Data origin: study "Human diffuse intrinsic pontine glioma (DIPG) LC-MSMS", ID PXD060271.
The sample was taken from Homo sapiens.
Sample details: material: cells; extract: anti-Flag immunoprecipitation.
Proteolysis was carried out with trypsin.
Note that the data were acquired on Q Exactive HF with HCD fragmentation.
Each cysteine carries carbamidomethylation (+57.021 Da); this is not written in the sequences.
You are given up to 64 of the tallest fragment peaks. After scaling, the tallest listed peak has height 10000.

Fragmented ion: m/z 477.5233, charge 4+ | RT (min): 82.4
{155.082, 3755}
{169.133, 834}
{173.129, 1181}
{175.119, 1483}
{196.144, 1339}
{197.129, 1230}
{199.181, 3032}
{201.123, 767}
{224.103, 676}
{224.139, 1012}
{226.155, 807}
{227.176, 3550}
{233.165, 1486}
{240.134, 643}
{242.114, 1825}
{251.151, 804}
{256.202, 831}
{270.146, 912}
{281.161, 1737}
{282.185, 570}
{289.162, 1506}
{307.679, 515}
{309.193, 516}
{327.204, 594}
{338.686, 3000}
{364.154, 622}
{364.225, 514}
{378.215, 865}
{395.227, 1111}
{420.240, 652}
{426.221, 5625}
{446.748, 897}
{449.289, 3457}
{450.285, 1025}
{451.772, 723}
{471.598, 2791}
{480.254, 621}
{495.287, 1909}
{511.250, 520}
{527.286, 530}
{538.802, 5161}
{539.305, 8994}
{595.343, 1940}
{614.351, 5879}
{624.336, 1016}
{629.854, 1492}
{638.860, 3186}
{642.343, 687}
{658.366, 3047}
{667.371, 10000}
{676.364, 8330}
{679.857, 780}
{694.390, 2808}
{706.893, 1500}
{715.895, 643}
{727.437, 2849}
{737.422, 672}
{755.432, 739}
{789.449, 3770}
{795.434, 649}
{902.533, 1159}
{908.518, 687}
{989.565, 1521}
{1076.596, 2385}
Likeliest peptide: QIGPVPGS(-18.01)LSSLLHLHNR (70%)
Identified fragments: 155.082 = int(GP) | 169.133 = int(PV-CO) | 173.129 = int(LS-CO) | 175.119 = y1 | 197.129 = int(PV) | 199.181 = int(LL-CO) | 201.123 = int(LS) | 224.103 = int(PGS(-18.01)) | 224.139 = b2-H2O | 227.176 = int(LL) | 240.134 = int(GS(-18.01)L) | 251.151 = int(LH) | 270.146 = int(S(-18.01)LS) | 281.161 = b3-H2O | 289.162 = y2 | 338.686 = y5^2 | 378.215 = b4-H2O | 395.227 = y6^2 | 420.240 = y11^3 | 426.221 = y3 | 451.772 = y7^2 | 471.598 = y13^3 | 511.250 = int(PGS(-18.01)LSS) | 538.802 = y9^2 | 539.305 = y4 | 595.343 = y10^2 | 629.854 = y11^2 | 658.366 = y12^2 | 676.364 = y5 | 706.893 = y13^2 | 789.449 = y6 | 902.533 = y7 | 989.565 = y8 | 1076.596 = y9